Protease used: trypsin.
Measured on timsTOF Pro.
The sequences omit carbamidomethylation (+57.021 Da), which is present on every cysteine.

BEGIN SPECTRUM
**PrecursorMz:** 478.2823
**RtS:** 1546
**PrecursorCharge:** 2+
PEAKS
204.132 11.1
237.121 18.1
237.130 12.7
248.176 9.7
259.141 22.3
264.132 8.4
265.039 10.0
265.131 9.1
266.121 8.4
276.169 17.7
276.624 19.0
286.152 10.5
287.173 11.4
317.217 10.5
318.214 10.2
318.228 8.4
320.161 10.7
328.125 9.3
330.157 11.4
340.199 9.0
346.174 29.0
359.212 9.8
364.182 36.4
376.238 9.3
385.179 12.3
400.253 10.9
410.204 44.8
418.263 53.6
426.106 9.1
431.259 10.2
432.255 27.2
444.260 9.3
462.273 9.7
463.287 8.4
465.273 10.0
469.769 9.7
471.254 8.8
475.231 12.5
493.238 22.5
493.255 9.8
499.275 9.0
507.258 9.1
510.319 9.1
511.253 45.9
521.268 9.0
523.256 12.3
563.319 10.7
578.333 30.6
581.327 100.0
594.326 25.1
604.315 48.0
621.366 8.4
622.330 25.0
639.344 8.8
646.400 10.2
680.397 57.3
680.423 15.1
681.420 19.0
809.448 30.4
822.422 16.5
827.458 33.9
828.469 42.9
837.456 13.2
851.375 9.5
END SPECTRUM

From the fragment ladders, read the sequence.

In neutral form, the 2+ precursor at m/z 478.2823 has a mass of 954.550 Da.

The y ladder begins at 19.018 (water plus a proton) and is read from the C-terminus:
y2 204.132: +185.114 = a gap (could be G + K, in either order)
y3 317.217: +113.085 = L/I
y4 418.263: +101.046 = T
y5 581.327: +163.064 = Y
y6 680.397: +99.070 = V
y7 827.458: +147.061 = F
Final y -> MH+: 128.10 = K

b ions read from the N-terminal end; the starting point is a proton (1.007):
b2 276.169: +275.162 = a gap (could be F + K, in either order)
b ion 639.344: +363.175 = an unread stretch
b ion 809.448: +170.104 = a gap (could be A + V, or G + L/I, in either order)
Spacing between the final b ion and MH+ minus water: 128.10 = K

From b 809.448, y 204.132 and the neutral mass: 57.02 = G

The spectrum is assigned to KFVYTLGK, calculated mass 954.554 Da. Telling L from I takes more than these masses.

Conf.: 99%
Ions assigned: y_5 = 581.327; y_6 = 680.397; y_4 = 418.263; internal FVYT = 511.253; internal FVY = 410.204; internal VYT = 364.182; y_7 = 827.458; b_7 = 809.448; internal VYT-H2O = 346.174; b_2-NH3 = 259.141; b_2 = 276.169; y_2 = 204.132; y_4-H2O = 400.253; y_5-H2O = 563.319; y_3 = 317.217; a_2 = 248.176; precursor-NH3(2+) = 469.769; b_4-NH3 = 521.268; b_5 = 639.344